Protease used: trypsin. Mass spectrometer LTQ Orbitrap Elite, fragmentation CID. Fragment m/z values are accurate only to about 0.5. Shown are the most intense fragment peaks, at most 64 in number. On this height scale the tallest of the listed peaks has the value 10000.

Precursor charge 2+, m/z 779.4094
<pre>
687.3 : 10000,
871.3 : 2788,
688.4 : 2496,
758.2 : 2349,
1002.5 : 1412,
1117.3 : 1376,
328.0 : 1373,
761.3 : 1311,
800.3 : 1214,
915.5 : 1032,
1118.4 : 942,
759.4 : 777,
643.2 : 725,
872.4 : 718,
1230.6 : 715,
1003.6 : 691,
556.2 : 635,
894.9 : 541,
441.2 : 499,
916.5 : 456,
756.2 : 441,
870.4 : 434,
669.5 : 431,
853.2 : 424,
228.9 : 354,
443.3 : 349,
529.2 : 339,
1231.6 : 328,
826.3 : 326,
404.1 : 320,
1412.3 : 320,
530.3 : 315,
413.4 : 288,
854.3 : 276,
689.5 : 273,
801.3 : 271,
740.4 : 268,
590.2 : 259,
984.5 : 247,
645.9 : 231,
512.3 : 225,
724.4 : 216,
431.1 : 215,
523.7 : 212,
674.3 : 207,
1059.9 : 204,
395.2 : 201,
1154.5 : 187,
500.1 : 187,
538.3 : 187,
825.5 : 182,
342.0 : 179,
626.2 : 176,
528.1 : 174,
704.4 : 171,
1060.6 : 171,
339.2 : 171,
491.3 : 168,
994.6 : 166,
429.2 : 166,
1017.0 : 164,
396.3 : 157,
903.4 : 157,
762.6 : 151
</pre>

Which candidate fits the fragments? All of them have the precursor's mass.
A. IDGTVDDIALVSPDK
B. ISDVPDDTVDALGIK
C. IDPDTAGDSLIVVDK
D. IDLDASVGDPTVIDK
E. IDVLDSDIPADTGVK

E: IDVLDSDIPADTGVK. Matches (b and y ions) = 1 for A, 2 for B, 5 for C, 3 for D and 16 for E.

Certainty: near certain, 99%
Fragment assignments:
328.0: b3
404.1: y4
441.2: b4
556.2: b5
590.2: y6
643.2: b6
687.3: y7
688.4: y7 M+1
740.4: b7-H2O
758.2: b7
759.4: b7 M+1
800.3: y8
801.3: y8 M+1
853.2: b8-H2O
854.3: b8-H2O M+1
871.3: b8
872.4: b8 M+1
915.5: y9
916.5: y9 M+1
984.5: y10-H2O
1002.5: y10
1003.6: y10 M+1
1117.3: y11
1118.4: y11 M+1
1154.5: b11
1230.6: y12
1231.6: y12 M+1